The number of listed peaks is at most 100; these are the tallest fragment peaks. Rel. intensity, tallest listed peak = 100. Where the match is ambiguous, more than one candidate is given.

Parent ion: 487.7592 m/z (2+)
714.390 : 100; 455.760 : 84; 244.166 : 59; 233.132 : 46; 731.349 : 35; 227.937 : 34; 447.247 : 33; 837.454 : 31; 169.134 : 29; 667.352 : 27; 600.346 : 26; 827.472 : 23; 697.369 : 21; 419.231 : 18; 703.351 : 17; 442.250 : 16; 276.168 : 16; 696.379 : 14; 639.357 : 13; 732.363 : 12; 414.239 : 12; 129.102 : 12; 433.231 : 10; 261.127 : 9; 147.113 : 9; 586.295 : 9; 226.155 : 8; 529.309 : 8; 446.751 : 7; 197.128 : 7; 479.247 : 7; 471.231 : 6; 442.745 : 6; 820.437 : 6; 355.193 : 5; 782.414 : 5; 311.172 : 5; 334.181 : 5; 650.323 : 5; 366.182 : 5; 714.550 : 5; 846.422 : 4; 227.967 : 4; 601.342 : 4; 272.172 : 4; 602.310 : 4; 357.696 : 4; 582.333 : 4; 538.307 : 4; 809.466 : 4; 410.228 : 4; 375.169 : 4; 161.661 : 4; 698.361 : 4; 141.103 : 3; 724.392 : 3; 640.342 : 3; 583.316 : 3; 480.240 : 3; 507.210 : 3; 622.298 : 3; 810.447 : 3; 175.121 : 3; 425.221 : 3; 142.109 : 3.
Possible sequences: {"M(ox)LNAREPK": "very high"}
Calculated mass: 973.5015 Da | Error: +2.4 ppm | Backbone bonds with an ion: 7 of 7 | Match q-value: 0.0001 | Observed mass: 973.504 Da
Fragment assignments: 129.102 -> y1-H2O; 147.113 -> y1; 197.128 -> b2-CH4SO; 226.155 -> y2-H2O; 233.132 -> a2; 244.166 -> y2; 261.127 -> b2; 311.172 -> b3-CH4SO; 355.193 -> y3-H2O; 357.696 -> y6²⁺; 366.182 -> b6²⁺; 375.169 -> b3; 414.239 -> y7²⁺; 455.760 -> precursor-CH4SO²⁺; 471.231 -> NARE internal; 479.247 -> precursor-NH3²⁺; 529.309 -> y4; 538.307 -> b5-CH4SO; 582.333 -> y5-H2O; 583.316 -> y5-NH3; 600.346 -> y5; 602.310 -> b5; 667.352 -> b6-CH4SO; 696.379 -> y6-H2O; 697.369 -> y6-NH3; 703.351 -> a6; 714.390 -> y6; 731.349 -> b6; 809.466 -> y7-H2O; 810.447 -> y7-NH3; 827.472 -> y7

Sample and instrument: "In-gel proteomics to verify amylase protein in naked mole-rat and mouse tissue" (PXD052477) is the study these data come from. The study covers Mus musculus and Heterocephalus glaber. Experimental condition: extract: in-gel tryptic digest. For digestion, trypsin was used. Fragmentation was carried out by HCD, with Orbitrap Exploris 480 as the instrument.